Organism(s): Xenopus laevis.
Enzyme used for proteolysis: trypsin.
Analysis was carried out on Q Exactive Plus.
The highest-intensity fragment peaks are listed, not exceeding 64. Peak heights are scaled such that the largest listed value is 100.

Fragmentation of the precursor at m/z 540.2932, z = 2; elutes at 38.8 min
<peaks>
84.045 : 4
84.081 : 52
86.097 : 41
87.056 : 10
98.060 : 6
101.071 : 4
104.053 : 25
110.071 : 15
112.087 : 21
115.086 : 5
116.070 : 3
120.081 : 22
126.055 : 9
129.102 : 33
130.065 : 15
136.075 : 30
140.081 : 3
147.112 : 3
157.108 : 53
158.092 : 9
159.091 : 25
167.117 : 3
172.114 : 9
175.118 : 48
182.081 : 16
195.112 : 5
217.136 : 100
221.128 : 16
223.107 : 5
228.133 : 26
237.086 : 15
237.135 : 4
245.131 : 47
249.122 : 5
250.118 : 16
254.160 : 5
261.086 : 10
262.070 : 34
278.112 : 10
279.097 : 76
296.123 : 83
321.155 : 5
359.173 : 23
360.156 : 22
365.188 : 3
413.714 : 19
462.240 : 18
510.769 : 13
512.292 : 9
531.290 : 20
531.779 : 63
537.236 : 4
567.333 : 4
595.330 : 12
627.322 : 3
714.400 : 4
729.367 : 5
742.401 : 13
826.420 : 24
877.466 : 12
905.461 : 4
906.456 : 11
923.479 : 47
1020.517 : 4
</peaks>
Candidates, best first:
* RPPPFFYR: very strong
PTMs: none
Bonds covered: 6 of 7
Stretches of unproven order: P4-F5
Labelled peaks:
- y1, 175.12
- y5, 729.37
- y5^2, 365.19
- y6, 826.42
- y6^2, 413.71
- y7, 923.48
- y7^2, 462.24
- b2, 254.16
- b5, 595.33
- b6, 742.40
- b7, 905.46
- y1-H2O, 157.11
- y1-NH3, 158.09
- y2-NH3, 321.16
- b2-NH3, 237.14
- a6, 714.40
- a7, 877.47
- prec-NH3^2, 531.78
- immonium R-NH3, 112.09
- immonium F, 120.08
- immonium Y, 136.08